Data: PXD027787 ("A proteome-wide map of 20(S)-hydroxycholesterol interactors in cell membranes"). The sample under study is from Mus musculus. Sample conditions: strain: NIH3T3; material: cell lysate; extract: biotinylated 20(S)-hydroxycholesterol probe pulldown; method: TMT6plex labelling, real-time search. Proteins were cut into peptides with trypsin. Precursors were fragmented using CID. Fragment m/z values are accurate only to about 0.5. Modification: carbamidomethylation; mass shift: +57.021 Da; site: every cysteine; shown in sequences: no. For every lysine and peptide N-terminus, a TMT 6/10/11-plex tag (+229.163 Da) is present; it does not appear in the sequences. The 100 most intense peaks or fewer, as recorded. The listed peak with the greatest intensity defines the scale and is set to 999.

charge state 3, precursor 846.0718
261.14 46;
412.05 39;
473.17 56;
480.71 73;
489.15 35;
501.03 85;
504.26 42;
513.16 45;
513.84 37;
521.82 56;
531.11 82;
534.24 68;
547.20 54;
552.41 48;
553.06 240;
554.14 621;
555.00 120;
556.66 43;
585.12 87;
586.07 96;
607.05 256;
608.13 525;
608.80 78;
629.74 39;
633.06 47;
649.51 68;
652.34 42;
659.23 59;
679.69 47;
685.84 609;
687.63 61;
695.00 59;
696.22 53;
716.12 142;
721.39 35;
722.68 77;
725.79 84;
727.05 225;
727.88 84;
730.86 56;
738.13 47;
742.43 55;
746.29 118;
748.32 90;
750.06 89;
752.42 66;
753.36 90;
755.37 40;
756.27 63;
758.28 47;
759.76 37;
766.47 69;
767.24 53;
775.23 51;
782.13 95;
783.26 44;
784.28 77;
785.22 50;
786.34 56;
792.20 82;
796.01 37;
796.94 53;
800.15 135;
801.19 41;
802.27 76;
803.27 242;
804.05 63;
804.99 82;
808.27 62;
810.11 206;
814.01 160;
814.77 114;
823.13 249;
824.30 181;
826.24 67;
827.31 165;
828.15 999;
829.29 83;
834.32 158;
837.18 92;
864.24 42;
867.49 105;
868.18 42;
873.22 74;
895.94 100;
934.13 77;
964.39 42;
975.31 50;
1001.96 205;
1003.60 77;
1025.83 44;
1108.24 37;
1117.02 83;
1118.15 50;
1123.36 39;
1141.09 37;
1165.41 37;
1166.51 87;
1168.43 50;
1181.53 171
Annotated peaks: 534.24: y4 | 746.29: y6 | 803.27: y7 | 1166.51: y10 | 756.27: y13++ | 792.20: y14++ | 766.47: b5 | 685.84: b11++ | 867.49: b14++ | 895.94: b15++ | 1001.96: b17++ | 1117.02: b19++ | 1181.53: b20++ | 554.14: a3
First choice: RVPPSSTATEDYAEGPDTEER [very high, 99%]
PTMs: only the fixed ones | Theoretical neutral mass: 2535.1928 Da | Error: +0.3 ppm | Matched intensity: 25% | Cleavages seen: 9 of 20 | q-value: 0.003 | Protein's organism: Mus musculus | Neutral mass: 2535.194 Da | Residues the ladder does not order: R1-S5, S6-T7, T9-D11, Y12-E14, P16-D17, T18-E19